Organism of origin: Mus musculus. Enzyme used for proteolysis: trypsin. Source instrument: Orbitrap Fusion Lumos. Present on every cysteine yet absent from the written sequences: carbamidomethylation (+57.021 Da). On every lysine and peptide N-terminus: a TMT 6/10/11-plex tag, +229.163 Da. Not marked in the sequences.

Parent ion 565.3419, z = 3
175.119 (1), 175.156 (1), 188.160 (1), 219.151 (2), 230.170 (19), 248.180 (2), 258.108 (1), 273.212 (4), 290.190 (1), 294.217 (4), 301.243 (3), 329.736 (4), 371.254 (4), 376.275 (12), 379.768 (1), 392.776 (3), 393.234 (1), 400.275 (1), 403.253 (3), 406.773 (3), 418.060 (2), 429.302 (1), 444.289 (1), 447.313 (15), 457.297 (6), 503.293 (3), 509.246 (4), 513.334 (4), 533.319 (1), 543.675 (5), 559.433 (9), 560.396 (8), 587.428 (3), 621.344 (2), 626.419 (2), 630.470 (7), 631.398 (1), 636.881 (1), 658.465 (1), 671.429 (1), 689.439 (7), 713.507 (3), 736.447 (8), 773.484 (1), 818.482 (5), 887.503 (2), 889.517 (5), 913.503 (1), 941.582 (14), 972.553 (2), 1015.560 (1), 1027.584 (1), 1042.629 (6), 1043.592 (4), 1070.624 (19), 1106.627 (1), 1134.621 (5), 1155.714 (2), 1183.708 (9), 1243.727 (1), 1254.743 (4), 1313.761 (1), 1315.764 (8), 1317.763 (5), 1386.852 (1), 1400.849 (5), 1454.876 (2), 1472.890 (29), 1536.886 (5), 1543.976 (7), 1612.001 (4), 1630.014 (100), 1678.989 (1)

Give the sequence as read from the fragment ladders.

Converting the precursor at m/z 565.3419 (3+) to neutral mass gives 1693.004 Da.

From the C-terminus, the y series, with water plus one proton (19.018) as its origin:
y1 376.275: +357.257 = K(+229.16)
y2 447.313: +71.038 = A
y3 560.396: +113.083 = L/I
y4 689.439: +129.043 = E
y5 818.482: +129.043 = E
y6 889.517: +71.035 = A
Delta mass, final y ion to intact peptide (MH+): 804.49 = an open gap

b series, reading in from the N-terminus, initial value a proton (1.007):
b1 587.428: +586.421 = K(+229.16) with the terminal +229.16
b2 658.465: +71.037 = A
b 1134.621: +476.156 = an open gap
Whole peptide (MH+, less water) minus the last b ion: 541.38 = an open gap

Given the precursor mass, the b ion at 658.465 and the y ion at 889.517 break bonds that are 147.04 apart: M(+15.99)

The matched peptide reads KAM[Oxidation]AEELAK and has a calculated mass of 1693.005 Da. Caveat: nothing in these steps tells L from I.

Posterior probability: 99%
Assigned peaks: 230.170 (cleaved tag) | 294.217 (b1^2+) | 329.736 (b2^2+) | 376.275 (y1) | 403.253 (b3^2+) | 429.302 (y2-H2O) | 447.313 (y2) | 503.293 (b5^2+) | 559.433 (a1) | 560.396 (y3) | 587.428 (b1) | 630.470 (a2) | 658.465 (b2) | 671.429 (y4-H2O) | 689.439 (y4) | 818.482 (y5) | 889.517 (y6) | 941.582 (b5-CH4SO) | 972.553 (y7-CH4SO) | 1043.592 (y8-CH4SO) | 1070.624 (b6-CH4SO) | 1106.627 (a6) | 1134.621 (b6) | 1183.708 (b7-CH4SO) | 1254.743 (b8-CH4SO)